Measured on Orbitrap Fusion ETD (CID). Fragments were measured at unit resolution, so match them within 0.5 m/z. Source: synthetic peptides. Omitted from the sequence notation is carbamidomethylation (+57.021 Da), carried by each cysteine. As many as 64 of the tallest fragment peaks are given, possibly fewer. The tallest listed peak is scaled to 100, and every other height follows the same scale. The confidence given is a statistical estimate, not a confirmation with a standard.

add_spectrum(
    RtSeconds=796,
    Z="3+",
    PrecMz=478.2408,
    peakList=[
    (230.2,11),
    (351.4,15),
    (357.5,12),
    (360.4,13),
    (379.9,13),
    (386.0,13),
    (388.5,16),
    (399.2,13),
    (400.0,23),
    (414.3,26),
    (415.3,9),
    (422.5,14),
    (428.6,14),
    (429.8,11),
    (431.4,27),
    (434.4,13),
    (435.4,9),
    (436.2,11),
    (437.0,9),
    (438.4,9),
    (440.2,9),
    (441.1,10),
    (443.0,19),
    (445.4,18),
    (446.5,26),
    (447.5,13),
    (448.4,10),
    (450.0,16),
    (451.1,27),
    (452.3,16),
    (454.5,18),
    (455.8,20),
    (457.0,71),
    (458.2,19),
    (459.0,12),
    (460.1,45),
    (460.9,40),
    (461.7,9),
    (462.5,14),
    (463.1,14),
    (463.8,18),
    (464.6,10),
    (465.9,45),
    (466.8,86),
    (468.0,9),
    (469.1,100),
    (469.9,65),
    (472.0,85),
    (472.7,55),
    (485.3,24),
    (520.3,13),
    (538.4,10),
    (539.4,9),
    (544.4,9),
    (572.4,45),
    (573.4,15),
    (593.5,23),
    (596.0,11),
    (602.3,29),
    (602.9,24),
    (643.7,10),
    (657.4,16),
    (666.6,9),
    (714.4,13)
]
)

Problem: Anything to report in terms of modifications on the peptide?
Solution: Yes, the following: oxidation on M8.

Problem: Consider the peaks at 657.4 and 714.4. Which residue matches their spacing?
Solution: That is a gap of 57.0, so it matches glycine (G) (residue mass 57.0).

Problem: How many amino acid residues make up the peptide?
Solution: The peptide has 14 residues.

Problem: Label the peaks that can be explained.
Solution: 230.2 [b2], 360.4 [y7 2+], 431.4 [b8 2+], 445.4 [y9 2+], 465.9 [b9-H2O 2+], 485.3 [y5], 538.4 [y11 2+], 544.4 [b5], 572.4 [y6], 573.4 [y6 isotope], 602.3 [y12 2+], 657.4 [b6], 666.6 [y13 2+], 714.4 [b7]

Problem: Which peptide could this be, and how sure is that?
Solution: TQKGELGM[Oxidation]SPPGSK
Probability correct: 99%
Next best: none in contention

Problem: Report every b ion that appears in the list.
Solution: b2, b5, b6, b7 and b8.

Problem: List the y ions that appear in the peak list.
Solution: y5, y6, y7, y9, y11, y12 and y13.

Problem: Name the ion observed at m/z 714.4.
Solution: Identity of m/z 714.4: b7 - the first 7 residues (TQKGELG), charge 1+.